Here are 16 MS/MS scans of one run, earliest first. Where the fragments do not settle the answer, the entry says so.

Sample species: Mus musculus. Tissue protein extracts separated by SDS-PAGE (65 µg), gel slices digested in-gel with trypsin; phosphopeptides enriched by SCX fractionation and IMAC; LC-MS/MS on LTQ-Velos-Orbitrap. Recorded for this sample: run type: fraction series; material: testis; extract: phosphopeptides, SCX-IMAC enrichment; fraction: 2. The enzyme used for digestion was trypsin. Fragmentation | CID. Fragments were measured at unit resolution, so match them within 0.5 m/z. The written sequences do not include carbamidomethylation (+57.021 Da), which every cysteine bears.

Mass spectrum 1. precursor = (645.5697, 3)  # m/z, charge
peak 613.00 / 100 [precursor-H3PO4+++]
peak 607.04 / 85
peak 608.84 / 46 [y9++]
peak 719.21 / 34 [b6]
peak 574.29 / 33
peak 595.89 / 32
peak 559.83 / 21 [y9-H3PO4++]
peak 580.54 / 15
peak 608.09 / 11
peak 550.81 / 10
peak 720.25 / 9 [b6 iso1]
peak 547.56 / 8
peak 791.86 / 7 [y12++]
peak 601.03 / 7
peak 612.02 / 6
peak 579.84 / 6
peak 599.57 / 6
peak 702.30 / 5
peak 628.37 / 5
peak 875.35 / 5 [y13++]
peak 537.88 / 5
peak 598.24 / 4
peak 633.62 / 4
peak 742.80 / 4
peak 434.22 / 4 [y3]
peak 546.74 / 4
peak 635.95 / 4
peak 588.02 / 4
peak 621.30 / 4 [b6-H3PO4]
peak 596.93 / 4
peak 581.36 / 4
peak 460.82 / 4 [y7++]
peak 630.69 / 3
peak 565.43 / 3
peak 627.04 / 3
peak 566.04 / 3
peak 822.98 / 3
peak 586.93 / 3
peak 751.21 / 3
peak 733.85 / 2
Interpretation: GQS(ph)PRIS(ph)ETS(ph)AM(ox)CVR
Reliability: tentative
Lower-ranked matches: GQS(ph)PRIS(ph)ET(ph)SAM(ox)CVR - speculative; GQS(ph)PRISET(ph)S(ph)AM(ox)CVR - speculative
Taxon: Mus musculus

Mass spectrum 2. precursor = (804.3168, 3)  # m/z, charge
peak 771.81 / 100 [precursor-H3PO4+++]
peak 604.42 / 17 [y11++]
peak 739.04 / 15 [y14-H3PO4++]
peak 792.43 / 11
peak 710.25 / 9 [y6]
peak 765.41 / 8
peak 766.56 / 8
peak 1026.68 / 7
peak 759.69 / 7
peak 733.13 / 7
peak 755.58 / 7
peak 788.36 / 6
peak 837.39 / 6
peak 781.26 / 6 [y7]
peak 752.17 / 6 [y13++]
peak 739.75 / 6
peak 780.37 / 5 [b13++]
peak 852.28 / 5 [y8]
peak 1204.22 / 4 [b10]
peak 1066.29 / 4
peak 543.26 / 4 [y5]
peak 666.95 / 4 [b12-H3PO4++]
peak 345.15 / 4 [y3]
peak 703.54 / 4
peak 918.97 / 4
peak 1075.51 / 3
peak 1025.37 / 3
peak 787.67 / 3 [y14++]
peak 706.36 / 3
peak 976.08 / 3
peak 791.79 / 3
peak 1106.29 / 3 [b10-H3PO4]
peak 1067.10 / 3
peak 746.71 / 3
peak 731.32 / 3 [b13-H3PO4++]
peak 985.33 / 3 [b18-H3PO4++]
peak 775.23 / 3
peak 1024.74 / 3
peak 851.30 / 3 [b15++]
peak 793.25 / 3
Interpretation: SS(ph)PKEEVAS(ph)EPEEAAS(ph)PTTPK
Reliability: fair
Lower-ranked matches: S(ph)SPKEEVAS(ph)EPEEAAS(ph)PTTPK - speculative
Taxon: Mus musculus

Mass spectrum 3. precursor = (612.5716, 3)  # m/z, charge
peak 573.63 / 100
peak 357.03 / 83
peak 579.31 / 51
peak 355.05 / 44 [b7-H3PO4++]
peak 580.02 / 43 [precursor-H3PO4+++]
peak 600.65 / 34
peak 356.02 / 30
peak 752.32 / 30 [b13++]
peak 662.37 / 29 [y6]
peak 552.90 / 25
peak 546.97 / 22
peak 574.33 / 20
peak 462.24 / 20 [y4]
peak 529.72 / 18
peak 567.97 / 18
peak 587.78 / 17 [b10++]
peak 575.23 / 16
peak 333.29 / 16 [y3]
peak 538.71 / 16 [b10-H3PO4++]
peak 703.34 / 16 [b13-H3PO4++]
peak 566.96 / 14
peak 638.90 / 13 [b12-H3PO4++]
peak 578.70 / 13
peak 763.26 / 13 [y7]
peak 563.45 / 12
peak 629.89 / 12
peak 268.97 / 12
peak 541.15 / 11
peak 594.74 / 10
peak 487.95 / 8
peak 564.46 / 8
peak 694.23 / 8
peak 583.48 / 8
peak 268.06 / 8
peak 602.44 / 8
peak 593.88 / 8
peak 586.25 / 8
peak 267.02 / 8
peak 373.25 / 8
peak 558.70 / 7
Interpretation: S(ph)RTASGS(ph)S(ph)VTSLEGTR
Reliability: speculative
Lower-ranked matches: SRTAS(ph)GS(ph)S(ph)VTSLEGTR - speculative; SRT(ph)ASGS(ph)S(ph)VTSLEGTR - speculative; S(ph)RTAS(ph)GSS(ph)VTSLEGTR - speculative

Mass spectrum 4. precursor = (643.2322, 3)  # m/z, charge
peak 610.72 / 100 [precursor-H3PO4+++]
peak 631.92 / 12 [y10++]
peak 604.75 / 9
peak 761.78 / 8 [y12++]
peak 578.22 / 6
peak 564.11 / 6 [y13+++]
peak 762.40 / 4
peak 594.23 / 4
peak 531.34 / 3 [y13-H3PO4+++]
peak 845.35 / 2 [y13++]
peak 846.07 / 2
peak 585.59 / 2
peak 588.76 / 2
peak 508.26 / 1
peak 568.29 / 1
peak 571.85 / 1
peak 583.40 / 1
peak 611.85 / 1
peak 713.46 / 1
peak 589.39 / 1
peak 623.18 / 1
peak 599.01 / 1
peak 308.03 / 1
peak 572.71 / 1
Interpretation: S(ph)AS(ph)PYPTHCLSS(ph)PQR
Reliability: fair
Lower-ranked matches: S(ph)AS(ph)PYPTHCLS(ph)SPQR - speculative
Taxon: Mus musculus

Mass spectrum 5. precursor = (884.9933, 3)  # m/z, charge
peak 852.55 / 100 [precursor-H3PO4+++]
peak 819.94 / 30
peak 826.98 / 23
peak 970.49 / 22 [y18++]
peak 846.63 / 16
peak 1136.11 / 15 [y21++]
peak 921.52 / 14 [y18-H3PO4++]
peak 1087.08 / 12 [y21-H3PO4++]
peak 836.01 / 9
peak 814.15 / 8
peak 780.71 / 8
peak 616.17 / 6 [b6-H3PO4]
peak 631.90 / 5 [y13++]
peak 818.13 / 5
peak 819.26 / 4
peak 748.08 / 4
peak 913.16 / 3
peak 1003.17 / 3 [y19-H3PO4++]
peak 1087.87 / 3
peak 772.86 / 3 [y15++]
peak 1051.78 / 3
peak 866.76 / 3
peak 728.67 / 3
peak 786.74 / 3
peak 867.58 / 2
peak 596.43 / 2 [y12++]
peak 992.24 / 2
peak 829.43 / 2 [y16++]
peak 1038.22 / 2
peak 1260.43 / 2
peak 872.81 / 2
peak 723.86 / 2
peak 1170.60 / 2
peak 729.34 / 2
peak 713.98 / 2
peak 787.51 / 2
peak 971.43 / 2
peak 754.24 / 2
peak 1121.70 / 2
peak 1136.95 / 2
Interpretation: TNS(ph)PAYS(ph)DIS(ph)DAGEDGEGKVDSAK
Reliability: tentative
Lower-ranked matches: TNS(ph)PAYS(ph)DISDAGEDGEGKVDS(ph)AK - speculative

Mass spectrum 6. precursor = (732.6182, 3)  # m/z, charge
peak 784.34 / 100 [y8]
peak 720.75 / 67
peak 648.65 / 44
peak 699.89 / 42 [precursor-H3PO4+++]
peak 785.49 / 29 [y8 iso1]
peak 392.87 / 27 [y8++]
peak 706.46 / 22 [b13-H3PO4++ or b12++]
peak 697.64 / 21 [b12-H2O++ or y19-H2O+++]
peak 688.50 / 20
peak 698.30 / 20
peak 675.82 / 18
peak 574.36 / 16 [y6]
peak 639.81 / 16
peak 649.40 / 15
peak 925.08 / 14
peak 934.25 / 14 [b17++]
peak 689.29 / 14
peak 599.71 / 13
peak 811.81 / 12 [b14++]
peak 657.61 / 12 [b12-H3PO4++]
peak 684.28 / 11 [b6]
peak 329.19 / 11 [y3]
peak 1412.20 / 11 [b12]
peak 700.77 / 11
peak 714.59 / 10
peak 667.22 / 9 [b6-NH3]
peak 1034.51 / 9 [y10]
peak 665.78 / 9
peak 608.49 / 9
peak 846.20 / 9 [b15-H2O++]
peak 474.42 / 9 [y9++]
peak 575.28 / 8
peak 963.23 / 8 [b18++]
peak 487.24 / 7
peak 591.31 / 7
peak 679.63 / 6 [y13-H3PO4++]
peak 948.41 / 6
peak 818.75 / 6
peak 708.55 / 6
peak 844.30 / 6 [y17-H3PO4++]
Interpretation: SRS(ph)SSVGS(ph)S(ph)SSYPISSAGPR
Reliability: speculative
Lower-ranked matches: SRS(ph)SSVGS(ph)SS(ph)SYPISSAGPR - speculative; SRSS(ph)SVGS(ph)S(ph)SSYPISSAGPR - speculative; SRSS(ph)SVGS(ph)SS(ph)SYPISSAGPR - speculative

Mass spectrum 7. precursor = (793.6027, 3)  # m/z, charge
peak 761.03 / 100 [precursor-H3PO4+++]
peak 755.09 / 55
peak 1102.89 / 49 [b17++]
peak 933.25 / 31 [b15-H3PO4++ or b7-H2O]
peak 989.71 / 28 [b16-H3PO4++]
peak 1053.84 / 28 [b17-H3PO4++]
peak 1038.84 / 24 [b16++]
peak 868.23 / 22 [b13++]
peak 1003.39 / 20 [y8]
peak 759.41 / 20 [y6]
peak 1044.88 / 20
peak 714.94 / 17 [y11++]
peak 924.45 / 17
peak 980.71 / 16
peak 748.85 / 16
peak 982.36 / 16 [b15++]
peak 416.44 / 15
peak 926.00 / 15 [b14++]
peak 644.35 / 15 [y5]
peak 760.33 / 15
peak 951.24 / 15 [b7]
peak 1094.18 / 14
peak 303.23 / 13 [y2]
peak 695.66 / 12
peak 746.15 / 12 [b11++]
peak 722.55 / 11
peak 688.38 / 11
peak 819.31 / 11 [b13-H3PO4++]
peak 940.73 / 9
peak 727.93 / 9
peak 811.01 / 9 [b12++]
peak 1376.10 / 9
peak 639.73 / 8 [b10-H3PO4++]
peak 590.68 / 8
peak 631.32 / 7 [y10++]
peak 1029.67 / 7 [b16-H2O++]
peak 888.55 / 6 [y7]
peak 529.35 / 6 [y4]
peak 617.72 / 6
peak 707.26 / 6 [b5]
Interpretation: RTS(ph)S(ph)DDES(ph)EEDEDDLLQR
Reliability: tentative
Lower-ranked matches: RT(ph)S(ph)SDDES(ph)EEDEDDLLQR - speculative; RT(ph)SS(ph)DDES(ph)EEDEDDLLQR - speculative
Taxon: Mus musculus

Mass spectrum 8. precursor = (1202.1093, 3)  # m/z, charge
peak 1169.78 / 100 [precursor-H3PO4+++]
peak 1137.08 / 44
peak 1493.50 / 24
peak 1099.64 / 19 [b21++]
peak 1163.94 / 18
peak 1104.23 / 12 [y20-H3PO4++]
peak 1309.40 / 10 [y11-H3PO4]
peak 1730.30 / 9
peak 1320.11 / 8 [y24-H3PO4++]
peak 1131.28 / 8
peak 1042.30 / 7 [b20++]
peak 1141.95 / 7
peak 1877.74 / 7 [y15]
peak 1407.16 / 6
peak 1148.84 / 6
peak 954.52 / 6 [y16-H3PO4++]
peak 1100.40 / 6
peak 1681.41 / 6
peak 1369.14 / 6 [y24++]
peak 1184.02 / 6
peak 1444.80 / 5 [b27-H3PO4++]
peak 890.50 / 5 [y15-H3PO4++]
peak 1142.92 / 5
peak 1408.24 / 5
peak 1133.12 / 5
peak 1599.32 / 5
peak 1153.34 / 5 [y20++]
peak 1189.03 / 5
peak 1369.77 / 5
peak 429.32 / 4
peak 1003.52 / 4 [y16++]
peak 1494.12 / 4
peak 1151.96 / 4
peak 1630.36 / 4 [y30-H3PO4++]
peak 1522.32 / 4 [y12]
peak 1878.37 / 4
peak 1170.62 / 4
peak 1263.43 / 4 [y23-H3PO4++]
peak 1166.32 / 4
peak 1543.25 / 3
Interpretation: SCSGEVTM(ox)LCSAGAGDKPEEDPVS(ph)S(ph)EES(ph)TGFK
Reliability: tentative
Lower-ranked matches: SCSGEVTM(ox)LCSAGAGDKPEEDPVS(ph)S(ph)EEST(ph)GFK - speculative; SCSGEVTM(ox)LCSAGAGDKPEEDPVS(ph)SEES(ph)T(ph)GFK - speculative; SCSGEVTM(ox)LCSAGAGDKPEEDPVSS(ph)EES(ph)T(ph)GFK - speculative
Taxon: Mus musculus

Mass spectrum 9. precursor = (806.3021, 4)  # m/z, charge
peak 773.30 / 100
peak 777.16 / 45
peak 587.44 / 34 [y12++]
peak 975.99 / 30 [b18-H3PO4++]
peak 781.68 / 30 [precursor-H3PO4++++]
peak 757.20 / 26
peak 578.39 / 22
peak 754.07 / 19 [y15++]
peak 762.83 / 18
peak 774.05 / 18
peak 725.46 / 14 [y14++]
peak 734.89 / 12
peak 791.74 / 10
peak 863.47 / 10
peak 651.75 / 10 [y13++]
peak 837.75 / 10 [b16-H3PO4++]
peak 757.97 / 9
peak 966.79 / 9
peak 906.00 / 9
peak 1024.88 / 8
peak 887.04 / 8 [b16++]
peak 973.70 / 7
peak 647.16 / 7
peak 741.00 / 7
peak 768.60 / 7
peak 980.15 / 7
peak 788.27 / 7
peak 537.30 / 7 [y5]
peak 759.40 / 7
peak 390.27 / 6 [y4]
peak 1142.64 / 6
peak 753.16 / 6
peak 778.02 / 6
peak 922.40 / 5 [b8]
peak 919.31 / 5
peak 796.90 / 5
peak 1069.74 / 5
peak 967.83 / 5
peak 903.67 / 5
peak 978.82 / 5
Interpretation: NYAGEEEEEGS(ph)GS(ph)SEGFEPPAADGQFSGAR picked at isotope +1
Reliability: speculative
Lower-ranked matches: NYAGEEEEEGS(ph)GSS(ph)EGFEPPAADGQFSGAR picked at isotope +1 - speculative; NYAGEEEEEGSGS(ph)S(ph)EGFEPPAADGQFSGAR picked at isotope +1 - speculative
Taxon: Mus musculus

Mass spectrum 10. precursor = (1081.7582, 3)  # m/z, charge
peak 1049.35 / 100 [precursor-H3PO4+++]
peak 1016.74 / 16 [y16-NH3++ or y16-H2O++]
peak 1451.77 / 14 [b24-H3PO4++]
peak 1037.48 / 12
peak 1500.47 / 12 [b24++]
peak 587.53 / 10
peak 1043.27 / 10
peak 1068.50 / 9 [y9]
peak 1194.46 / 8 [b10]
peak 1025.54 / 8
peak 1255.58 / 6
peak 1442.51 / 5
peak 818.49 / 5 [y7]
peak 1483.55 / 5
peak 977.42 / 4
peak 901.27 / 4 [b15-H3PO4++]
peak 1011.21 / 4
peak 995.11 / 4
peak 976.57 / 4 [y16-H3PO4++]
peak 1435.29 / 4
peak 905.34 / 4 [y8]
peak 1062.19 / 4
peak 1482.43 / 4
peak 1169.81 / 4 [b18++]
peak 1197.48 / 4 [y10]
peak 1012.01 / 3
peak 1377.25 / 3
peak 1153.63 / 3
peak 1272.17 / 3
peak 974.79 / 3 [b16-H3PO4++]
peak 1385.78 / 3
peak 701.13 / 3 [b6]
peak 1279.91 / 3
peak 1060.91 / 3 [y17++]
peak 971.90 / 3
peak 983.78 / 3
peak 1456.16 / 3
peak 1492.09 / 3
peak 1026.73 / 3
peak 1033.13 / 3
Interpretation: LEETEVRS(ph)VAS(ph)NQS(ph)EM(ox)EYSSLQDMPK
Reliability: tentative
Lower-ranked matches: LEET(ph)EVRSVAS(ph)NQS(ph)EM(ox)EYSSLQDMPK - speculative

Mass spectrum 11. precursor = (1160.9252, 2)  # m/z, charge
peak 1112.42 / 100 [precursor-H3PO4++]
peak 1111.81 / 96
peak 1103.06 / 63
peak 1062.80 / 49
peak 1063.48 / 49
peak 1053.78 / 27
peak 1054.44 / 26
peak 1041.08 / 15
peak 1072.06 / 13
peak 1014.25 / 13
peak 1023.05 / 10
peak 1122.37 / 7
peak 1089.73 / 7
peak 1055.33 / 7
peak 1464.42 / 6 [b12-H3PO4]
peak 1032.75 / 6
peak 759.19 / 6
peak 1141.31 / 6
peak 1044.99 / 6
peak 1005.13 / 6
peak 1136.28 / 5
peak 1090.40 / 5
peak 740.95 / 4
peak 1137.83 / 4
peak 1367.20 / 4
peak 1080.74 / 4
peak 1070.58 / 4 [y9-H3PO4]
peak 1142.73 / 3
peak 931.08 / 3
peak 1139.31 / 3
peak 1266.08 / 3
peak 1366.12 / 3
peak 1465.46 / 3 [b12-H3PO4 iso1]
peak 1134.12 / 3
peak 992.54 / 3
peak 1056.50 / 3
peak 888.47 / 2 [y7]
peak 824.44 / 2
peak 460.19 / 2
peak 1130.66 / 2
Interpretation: TGWDT(ph)S(ph)ESELS(ph)EGELERR
Reliability: speculative
Lower-ranked matches: TGWDTS(ph)ES(ph)ELS(ph)EGELERR - speculative; TGWDT(ph)SES(ph)ELS(ph)EGELERR - speculative; T(ph)GWDTS(ph)ESELS(ph)EGELERR - speculative

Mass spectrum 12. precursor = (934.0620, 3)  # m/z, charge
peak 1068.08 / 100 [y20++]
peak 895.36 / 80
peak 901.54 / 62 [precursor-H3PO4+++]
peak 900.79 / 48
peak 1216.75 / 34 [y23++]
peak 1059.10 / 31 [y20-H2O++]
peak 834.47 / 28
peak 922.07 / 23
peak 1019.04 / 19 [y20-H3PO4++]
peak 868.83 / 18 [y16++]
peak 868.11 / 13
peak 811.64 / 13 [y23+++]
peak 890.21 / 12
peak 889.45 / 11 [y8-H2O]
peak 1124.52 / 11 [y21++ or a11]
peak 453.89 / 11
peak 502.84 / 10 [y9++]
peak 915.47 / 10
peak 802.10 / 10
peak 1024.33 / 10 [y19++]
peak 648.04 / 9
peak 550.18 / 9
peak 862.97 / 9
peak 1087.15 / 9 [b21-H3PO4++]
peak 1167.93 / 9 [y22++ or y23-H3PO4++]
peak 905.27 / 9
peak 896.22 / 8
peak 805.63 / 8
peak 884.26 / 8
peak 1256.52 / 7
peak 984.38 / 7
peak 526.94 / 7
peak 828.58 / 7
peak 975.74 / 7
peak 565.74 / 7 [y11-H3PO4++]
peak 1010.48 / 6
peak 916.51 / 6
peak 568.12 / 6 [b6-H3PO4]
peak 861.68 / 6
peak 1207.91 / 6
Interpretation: NSS(ph)PSISPNTSFASDGS(ph)PS(ph)PLGGIKR
Reliability: tentative
Lower-ranked matches: NS(ph)SPSISPNTSFASDGS(ph)PS(ph)PLGGIKR - speculative; NSS(ph)PSIS(ph)PNTSFASDGSPS(ph)PLGGIKR - speculative

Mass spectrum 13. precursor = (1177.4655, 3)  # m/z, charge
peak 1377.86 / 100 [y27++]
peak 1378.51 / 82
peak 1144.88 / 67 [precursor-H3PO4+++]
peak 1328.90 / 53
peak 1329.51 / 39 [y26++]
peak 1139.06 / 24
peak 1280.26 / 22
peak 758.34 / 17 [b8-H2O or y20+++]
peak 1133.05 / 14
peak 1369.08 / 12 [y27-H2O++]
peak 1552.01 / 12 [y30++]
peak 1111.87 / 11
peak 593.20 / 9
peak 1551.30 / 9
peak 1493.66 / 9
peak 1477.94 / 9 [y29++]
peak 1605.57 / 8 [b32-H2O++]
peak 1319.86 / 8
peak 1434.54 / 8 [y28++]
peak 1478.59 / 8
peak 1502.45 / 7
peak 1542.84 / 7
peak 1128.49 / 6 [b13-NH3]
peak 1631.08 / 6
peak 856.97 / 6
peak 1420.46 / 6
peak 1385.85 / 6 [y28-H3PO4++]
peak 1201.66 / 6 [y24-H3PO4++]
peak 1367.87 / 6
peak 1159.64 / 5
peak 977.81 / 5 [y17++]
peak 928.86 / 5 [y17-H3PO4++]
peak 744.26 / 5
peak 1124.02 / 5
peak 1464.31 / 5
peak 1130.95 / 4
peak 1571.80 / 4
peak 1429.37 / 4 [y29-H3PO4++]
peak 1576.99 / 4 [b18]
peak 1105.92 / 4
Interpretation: AAQSAFSIPSAGGGGGPYGS(ph)QDSVHSS(ph)PEDS(ph)VGAR
Reliability: speculative
Lower-ranked matches: AAQSAFSIPSAGGGGGPYGS(ph)QDSVHS(ph)S(ph)PEDSVGAR - speculative; AAQSAFSIPSAGGGGGPYGS(ph)QDS(ph)VHSS(ph)PEDSVGAR - speculative; AAQSAFSIPSAGGGGGPYGSQDS(ph)VHSS(ph)PEDS(ph)VGAR - speculative

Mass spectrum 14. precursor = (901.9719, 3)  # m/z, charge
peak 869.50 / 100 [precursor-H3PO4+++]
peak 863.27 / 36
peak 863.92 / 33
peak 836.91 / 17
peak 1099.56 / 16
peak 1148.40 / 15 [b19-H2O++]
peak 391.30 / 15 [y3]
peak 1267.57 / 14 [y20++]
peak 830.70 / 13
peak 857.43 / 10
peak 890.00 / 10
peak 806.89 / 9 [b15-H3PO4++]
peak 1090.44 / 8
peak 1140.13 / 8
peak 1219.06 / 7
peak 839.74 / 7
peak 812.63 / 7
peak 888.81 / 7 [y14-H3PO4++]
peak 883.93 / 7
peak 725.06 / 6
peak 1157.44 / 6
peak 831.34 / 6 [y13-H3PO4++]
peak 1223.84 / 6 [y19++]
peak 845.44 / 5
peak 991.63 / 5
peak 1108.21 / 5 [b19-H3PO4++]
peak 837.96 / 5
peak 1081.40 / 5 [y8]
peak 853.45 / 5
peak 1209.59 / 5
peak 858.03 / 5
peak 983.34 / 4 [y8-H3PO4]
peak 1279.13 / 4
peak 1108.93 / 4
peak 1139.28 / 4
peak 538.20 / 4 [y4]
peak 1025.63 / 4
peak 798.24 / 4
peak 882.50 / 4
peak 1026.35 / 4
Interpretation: AVSGYQSHDDS(ph)S(ph)DNSECS(ph)FPFK
Reliability: speculative
Lower-ranked matches: AVSGYQS(ph)HDDS(ph)SDNSECS(ph)FPFK - speculative; AVSGYQS(ph)HDDSS(ph)DNSECS(ph)FPFK - speculative; AVSGYQSHDDS(ph)S(ph)DNS(ph)ECSFPFK - speculative

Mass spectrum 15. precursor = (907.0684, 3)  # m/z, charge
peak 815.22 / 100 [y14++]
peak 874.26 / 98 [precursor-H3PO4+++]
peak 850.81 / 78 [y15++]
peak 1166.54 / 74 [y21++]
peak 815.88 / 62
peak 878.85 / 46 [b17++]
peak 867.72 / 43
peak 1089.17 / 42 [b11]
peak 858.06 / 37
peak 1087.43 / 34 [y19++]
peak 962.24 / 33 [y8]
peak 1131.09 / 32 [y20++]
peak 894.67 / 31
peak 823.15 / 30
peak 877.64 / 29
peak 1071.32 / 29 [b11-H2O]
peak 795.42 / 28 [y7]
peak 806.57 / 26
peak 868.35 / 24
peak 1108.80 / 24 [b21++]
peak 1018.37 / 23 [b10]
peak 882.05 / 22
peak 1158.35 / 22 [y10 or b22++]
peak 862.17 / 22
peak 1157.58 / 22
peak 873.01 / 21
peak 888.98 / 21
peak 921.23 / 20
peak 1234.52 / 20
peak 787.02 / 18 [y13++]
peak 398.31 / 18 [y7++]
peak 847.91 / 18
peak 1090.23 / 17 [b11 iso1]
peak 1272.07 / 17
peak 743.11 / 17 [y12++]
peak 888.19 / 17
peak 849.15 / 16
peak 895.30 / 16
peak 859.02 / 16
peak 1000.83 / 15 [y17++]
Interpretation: VDTAASSSWLAGSCS(ph)PVS(ph)PPVVDLR picked at isotope +1
Reliability: fair
Lower-ranked matches: VDTAASSSWLAGS(ph)CSPVS(ph)PPVVDLR picked at isotope +1 - speculative; VDTAASSSWLAGS(ph)CS(ph)PVSPPVVDLR picked at isotope +1 - speculative
Taxon: Mus musculus

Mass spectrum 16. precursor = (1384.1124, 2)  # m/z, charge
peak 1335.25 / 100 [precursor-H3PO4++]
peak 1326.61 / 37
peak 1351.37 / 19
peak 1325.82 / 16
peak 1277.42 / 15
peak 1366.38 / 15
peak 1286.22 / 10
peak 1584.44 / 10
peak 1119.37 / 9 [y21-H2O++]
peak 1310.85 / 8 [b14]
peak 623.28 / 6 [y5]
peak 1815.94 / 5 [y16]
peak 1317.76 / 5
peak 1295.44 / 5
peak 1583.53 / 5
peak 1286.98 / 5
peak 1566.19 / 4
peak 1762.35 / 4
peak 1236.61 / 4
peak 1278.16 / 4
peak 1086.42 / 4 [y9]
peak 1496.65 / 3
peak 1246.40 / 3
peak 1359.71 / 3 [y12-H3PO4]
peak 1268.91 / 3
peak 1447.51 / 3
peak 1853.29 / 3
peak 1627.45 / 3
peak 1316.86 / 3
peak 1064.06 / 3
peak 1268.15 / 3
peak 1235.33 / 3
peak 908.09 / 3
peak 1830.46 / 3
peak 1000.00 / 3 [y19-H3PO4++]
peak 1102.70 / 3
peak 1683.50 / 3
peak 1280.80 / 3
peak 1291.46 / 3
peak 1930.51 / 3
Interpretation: GLNLDGTPALSTLGGFS(ph)PAS(ph)KPSS(ph)PR
Reliability: tentative
Lower-ranked matches: GLNLDGTPALSTLGGFS(ph)PAS(ph)KPS(ph)SPR - speculative; GLNLDGTPALSTLGGFS(ph)PASKPS(ph)S(ph)PR - speculative; GLNLDGTPALS(ph)TLGGFSPAS(ph)KPSS(ph)PR - speculative